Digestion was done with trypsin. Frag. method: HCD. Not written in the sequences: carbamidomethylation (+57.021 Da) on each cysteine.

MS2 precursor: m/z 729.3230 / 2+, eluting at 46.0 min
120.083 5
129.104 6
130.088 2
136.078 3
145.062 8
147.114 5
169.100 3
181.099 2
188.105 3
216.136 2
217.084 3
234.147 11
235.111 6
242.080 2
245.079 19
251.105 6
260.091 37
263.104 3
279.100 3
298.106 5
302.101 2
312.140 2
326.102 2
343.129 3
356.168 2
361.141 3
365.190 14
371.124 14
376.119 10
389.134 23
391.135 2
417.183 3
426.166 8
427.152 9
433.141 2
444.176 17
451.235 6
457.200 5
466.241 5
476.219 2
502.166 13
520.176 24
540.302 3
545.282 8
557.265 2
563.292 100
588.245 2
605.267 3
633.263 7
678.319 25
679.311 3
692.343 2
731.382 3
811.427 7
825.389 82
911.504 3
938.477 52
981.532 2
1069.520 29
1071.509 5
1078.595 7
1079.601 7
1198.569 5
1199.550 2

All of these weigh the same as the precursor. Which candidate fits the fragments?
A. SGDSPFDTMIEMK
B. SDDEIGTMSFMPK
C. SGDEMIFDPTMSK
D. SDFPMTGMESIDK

C

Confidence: very high, 99%
Assigned peaks: 563.292 [y5+], 825.389 [y7+], 938.477 [y8+], 260.091 [b3+], 1069.520 [y9+], 678.319 [y6+], 520.176 [b5+], 389.134 [b4+], 245.079 [internal-DE], 371.124 [b4-H2O+], 365.190 [y3+], 502.166 [b5-H2O+], 234.147 [y2+], 376.119 [internal-DEM], 545.282 [y5-H2O+], 145.062 [b2+], 633.263 [b6+], 235.111 [internal-FD-CO], 129.104 [y1-H2O+], 147.114 [y1+], 120.083 [F immonium], 466.241 [y4+], 1198.569 [y10+], 417.183 [internal-PTMS], 361.141 [a4+], 217.084 [internal-DE-CO], 263.104 [internal-FD], 605.267 [a6+], 433.141 [internal-GDEM], 216.136 [y2-H2O+], 130.088 [y1-NH3+], 302.101 [internal-GDE], 242.080 [b3-H2O+]